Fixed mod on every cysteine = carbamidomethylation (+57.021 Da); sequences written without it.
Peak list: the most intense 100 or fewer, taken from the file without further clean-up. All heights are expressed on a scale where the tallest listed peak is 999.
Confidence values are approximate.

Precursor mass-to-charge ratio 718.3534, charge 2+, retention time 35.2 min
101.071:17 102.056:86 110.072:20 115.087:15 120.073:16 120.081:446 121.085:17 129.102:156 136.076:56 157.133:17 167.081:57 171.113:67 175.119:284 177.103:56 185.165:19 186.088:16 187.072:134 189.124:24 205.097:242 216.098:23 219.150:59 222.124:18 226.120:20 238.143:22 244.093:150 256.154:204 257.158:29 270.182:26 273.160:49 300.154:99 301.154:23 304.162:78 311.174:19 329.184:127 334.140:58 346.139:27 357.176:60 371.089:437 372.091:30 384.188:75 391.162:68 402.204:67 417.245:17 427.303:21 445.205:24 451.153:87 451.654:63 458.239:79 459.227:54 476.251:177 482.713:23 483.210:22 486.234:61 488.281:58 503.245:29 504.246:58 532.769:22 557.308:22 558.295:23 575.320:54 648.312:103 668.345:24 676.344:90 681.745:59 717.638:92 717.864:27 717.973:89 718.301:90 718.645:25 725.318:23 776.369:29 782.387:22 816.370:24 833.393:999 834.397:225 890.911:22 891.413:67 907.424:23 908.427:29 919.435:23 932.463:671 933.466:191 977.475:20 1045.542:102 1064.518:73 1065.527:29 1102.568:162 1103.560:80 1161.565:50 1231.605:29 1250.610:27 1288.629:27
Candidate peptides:
- FGEGLVGQCALER (99%)
Calculated monoisotopic mass: 1434.6925 Da
Bonds covered: 12 of 12
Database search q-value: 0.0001
Precursor neutral mass: 1434.692 Da
Order not shown by the fragments: none
Ion assignments:
175.119,y(1)
304.162,y(2)
417.245,y(3)
488.281,y(4)
648.312,y(5)
776.369,y(6)
833.393,y(7)
932.463,y(8)
1045.542,y(9)
1102.568,y(10)
1231.605,y(11)
1288.629,y(12)
205.097,b(2)
334.140,b(3)
391.162,b(4)
504.246,b(5)
816.370,y(7)-NH3
486.234,b(5)-H2O
177.103,a(2)
476.251,a(5)
171.113,int(GL)
186.088,int(GQ)
187.072,int(GE)
244.093,int(GEG)
270.182,int(GLV)
300.154,int(EGL)
357.176,int(GEGL)
101.071,imm Q
102.056,imm E
120.081,imm F
121.085,imm F M+1
834.397,y(7) M+1
933.466,y(8) M+1

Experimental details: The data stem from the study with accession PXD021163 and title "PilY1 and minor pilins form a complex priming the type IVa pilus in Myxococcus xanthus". Material from Myxococcus xanthus DK 1622 was analysed. Sample details: strain: DK1622 derivative. Digest: trypsin. The spectra were recorded on Q Exactive.